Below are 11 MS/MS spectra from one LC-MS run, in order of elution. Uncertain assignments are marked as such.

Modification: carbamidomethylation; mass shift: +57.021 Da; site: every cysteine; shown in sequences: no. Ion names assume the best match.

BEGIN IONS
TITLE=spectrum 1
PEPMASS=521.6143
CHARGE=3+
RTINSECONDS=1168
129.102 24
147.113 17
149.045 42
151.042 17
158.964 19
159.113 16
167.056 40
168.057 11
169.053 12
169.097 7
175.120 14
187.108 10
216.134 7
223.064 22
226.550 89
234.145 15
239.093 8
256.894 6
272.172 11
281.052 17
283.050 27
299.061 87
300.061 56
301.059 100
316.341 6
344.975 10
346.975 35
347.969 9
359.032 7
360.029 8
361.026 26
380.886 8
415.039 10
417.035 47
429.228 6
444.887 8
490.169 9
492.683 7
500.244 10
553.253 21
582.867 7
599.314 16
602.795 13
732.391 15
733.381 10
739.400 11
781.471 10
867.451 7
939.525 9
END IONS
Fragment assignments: 147.11 -> y1 | 939.53 -> y9 | 732.39 -> y14++ | 187.11 -> b2 | 602.80 -> b12++ | 129.10 -> y1-H2O | 169.10 -> b2-H2O | 159.11 -> a2
Possible sequences:
  VSAQTHSGLADHVIK | highly likely
Mods: none
Backbone bonds with an ion: 5 of 14
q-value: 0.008
Precursor neutral mass: 1561.821 Da

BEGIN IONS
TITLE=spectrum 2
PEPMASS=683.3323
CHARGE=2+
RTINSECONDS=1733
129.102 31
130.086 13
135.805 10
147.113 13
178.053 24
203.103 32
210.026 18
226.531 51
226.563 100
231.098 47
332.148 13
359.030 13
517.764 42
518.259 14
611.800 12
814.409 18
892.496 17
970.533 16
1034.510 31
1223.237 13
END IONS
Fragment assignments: 147.11 -> y1 | 517.76 -> y9++ | 231.10 -> b2 | 332.15 -> b3 | 129.10 -> y1-H2O | 130.09 -> y1-NH3 | 203.10 -> a2
Possible sequences:
  TETPDLNM[Oxidation]TVTK | highly likely
Mods: oxidation on M8
Backbone bonds with an ion: 3 of 11
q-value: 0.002
Precursor neutral mass: 1364.650 Da

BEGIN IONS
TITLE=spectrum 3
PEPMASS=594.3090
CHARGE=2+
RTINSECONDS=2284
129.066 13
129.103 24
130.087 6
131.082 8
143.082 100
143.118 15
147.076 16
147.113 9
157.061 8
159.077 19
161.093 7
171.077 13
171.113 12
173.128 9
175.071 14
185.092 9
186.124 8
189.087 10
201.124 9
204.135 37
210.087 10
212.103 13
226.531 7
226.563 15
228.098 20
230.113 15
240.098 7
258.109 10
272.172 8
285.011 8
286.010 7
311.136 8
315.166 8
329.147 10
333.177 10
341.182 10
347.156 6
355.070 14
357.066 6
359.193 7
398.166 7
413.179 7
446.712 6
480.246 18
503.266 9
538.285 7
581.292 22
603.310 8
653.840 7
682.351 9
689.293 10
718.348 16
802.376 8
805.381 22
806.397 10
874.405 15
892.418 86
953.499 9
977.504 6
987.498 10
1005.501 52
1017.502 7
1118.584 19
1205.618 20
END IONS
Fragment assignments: 272.17 -> y2 | 1017.50 -> y9 | 171.11 -> b2 | 953.50 -> y9-CH4SO | 143.12 -> a2
Possible sequences:
  AVADAM[Oxidation]EVIPR | about even
  VAIWDLDNNK | less likely
Precursor neutral mass: 1186.603 Da

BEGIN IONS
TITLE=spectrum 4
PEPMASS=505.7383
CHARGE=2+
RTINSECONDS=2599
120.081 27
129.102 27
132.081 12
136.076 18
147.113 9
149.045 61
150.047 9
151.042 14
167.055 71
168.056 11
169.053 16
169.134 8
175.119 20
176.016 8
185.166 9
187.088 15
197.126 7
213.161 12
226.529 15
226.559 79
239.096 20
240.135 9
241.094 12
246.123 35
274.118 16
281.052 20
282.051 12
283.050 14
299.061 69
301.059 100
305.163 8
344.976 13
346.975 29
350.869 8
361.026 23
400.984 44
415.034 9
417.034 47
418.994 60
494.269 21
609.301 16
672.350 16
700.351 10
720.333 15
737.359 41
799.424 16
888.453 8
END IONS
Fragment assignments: 175.12 -> y1 | 494.27 -> y4 | 609.30 -> y5 | 737.36 -> y6 | 274.12 -> b2 | 305.16 -> y2-NH3 | 720.33 -> y6-NH3 | 246.12 -> a2 | 120.08 -> immonium F
Possible sequences:
  SWQDTAFR | almost certain
Mods: none
Backbone bonds with an ion: 4 of 7
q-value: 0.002
Precursor neutral mass: 1009.462 Da

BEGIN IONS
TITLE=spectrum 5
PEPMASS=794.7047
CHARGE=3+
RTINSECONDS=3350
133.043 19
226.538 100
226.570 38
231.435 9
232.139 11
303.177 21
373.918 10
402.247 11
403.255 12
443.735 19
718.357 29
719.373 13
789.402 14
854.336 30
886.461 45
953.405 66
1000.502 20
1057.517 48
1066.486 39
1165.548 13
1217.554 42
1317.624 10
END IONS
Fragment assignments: 232.14 -> y2 | 303.18 -> y3 | 402.25 -> y4 | 718.36 -> y7 | 789.40 -> y8 | 886.46 -> y9 | 443.74 -> y9++ | 1000.50 -> y11 | 1057.52 -> y12 | 1217.55 -> y13 | 854.34 -> b7 | 953.41 -> b8 | 1066.49 -> b9 | 1165.55 -> b10 | 133.04 -> immonium C(cam)
Possible sequences:
  M[Oxidation]HPEEVDVIVCGGGPAGCVVAGR | almost certain
Mods: oxidation on M1
Backbone bonds with an ion: 12 of 22
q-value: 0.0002
Precursor neutral mass: 2381.092 Da

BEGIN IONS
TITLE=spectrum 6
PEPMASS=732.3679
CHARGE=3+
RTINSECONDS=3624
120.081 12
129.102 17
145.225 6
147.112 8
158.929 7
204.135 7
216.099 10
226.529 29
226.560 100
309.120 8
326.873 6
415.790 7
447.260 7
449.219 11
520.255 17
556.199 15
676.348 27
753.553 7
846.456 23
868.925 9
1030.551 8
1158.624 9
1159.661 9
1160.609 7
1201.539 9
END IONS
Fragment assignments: 147.11 -> y1 | 204.14 -> y2 | 449.22 -> y5 | 520.26 -> y6 | 676.35 -> y8 | 846.46 -> y10 | 1030.55 -> y12 | 1158.62 -> y14 | 129.10 -> y1-H2O | 556.20 -> b5-H2O
Possible sequences:
  ESQNDVVQHGAALGLGVAGMGGK | highly likely
Mods: none
Backbone bonds with an ion: 8 of 22
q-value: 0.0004
Precursor neutral mass: 2194.082 Da

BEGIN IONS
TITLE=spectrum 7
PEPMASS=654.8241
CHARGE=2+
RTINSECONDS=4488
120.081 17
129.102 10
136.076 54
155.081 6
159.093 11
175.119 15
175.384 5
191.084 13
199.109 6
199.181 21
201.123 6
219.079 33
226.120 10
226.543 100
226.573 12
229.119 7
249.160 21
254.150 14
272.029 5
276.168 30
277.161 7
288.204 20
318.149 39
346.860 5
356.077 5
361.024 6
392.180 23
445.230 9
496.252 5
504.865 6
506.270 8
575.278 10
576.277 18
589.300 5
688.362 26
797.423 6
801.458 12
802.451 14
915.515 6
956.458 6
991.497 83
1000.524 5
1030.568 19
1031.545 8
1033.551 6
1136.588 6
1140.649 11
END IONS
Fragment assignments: 175.12 -> y1 | 288.20 -> y2 | 589.30 -> y4 | 991.50 -> y8 | 496.25 -> y8++ | 219.08 -> b2 | 318.15 -> b3 | 155.08 -> b2-CH4SO | 254.15 -> b3-CH4SO | 191.08 -> a2 | 120.08 -> immonium F | 159.09 -> immonium W
Possible sequences:
  M[Oxidation]AVPGTFWDLR | almost certain
Mods: oxidation on M1
Backbone bonds with an ion: 5 of 10
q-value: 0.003
Precursor neutral mass: 1307.634 Da
Probably co-isolated: YLDLIISPDTR [z=2] - 276.17 -> y2 | 392.18 -> b3 | 575.28 -> y5 | 688.36 -> y6 | 915.52 -> b8

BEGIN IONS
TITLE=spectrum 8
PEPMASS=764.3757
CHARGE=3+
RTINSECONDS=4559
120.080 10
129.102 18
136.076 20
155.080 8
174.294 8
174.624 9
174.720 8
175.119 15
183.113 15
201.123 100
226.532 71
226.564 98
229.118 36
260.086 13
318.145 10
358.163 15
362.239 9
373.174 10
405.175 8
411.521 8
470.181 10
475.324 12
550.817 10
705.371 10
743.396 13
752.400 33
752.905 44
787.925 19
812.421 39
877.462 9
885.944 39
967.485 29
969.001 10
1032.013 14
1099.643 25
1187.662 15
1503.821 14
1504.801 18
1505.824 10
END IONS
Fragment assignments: 175.12 -> y1 | 812.42 -> y14++ | 885.94 -> y15++ | 967.49 -> y16++ | 1032.01 -> y17++ | 229.12 -> b2 | 358.16 -> b3 | 201.12 -> a2 | 120.08 -> immonium F | 136.08 -> immonium Y
Possible sequences:
  DLEYFSQAGFDMDRISIKR | highly likely
Mods: none
Backbone bonds with an ion: 5 of 18
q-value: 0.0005
Precursor neutral mass: 2290.105 Da

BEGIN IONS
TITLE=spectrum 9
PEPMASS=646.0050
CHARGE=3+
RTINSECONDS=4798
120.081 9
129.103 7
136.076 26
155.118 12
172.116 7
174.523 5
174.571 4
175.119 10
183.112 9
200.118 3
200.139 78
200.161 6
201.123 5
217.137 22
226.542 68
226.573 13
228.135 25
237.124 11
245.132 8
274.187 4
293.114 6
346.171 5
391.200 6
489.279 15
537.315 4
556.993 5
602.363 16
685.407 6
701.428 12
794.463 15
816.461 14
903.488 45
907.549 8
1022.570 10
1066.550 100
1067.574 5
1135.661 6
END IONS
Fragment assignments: 175.12 -> y1 | 274.19 -> y2 | 794.46 -> y7 | 907.55 -> y8 | 1022.57 -> y9 | 1135.66 -> y10 | 245.13 -> b2 | 217.14 -> a2 | 136.08 -> immonium Y
Possible sequences:
  MLTYYELDLGLNHVVR | highly likely
Mods: none
Backbone bonds with an ion: 7 of 15
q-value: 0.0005
Precursor neutral mass: 1934.993 Da

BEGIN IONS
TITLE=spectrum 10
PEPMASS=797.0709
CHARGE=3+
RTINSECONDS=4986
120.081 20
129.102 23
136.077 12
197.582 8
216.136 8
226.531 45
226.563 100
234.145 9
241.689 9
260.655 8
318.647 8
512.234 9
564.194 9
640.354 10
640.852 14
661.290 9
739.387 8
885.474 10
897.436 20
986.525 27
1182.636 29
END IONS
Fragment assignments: 234.15 -> y2 | 512.23 -> y4 | 885.47 -> y7 | 986.53 -> y8 | 1182.64 -> y10 | 640.35 -> y11++ | 129.10 -> y1-H2O | 216.14 -> y2-H2O | 120.08 -> immonium F | 136.08 -> immonium Y | 640.85 -> y11++ 13C
Possible sequences:
  FSKEYVSPDGPPVTFLLDYSK | highly likely
Mods: none
Backbone bonds with an ion: 6 of 20
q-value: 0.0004
Precursor neutral mass: 2388.191 Da

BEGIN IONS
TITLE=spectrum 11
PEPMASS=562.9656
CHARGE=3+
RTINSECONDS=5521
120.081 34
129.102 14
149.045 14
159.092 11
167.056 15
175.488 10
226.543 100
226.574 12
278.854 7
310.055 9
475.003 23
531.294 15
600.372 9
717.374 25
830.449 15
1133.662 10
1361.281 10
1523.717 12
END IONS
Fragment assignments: 531.29 -> y4 | 717.37 -> y5 | 830.45 -> y6 | 159.09 -> immonium W
Possible sequences:
  SANASEALLLWNELR | about even
Precursor neutral mass: 1685.875 Da

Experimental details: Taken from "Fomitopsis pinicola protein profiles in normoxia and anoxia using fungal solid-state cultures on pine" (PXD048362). The sample material stems from Fomitopsis pinicola. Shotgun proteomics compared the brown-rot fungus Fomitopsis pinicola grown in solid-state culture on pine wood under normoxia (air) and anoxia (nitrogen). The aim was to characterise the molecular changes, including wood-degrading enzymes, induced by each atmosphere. Proteins run briefly into SDS-PAGE, excised as a single band, trypsin digested; peptides analysed by LC-MS/MS on an Orbitrap (Q-Exactive HF / Exploris 480). Enzyme: trypsin. Measurements were performed with Orbitrap Exploris 480 as the instrument.